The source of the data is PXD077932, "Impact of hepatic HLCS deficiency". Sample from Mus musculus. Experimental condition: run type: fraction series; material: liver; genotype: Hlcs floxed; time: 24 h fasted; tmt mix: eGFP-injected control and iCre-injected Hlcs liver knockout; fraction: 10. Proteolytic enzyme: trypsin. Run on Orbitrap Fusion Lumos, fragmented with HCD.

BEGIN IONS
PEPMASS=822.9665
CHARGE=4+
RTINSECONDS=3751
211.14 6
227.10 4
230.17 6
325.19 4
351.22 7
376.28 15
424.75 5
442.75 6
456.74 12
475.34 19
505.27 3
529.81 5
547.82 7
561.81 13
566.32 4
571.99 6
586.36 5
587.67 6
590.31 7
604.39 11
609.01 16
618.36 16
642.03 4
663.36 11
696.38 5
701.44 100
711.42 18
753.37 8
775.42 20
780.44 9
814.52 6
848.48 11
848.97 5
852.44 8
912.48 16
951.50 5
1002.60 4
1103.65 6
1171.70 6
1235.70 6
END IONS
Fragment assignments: 701.44 -> y4; 775.42 -> b5; 475.34 -> y2; 711.42 -> b5-CH4SO; 609.01 -> b14^3; 912.48 -> b6; 618.36 -> b9^2; 376.28 -> y1; 561.81 -> b8^2; 456.74 -> b6^2; 848.48 -> b6-CH4SO; 604.39 -> y3; 663.36 -> b15^3; 780.44 -> b12^2; 753.37 -> int. PVQHQY; 351.22 -> y4^2; 590.31 -> int. PVQHQ; 211.14 -> int. PL; 1235.70 -> b9; 230.17 -> whole tag; 814.52 -> y5; 1171.70 -> b9-CH4SO; 1103.65 -> y8; 696.38 -> b16^3; 848.97 -> b13^2; 227.10 -> int. PE; 1002.60 -> y7; 566.32 -> b13^3; 325.19 -> int. PVQ; 505.27 -> b7^2
Sequence: (tmt)-M(ox)IGLDHPLIPVQHQYVVTSTIPEVK(tmt)
Conf.: 0.99
Mods: a TMT 6/10/11-plex tag on the N-terminus, oxidation on M1 and a TMT 6/10/11-plex tag on K25; Theoretical neutral mass: 3287.8358 Da; Intensity explained: 87%; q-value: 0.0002; Protein: Dimethylglycine dehydrogenase, mitochondrial (Dmgdh, Q9DBT9); Neutral mass: 3287.837 Da; Order taken from the database: M1-D5, P10-Q12, S19-T20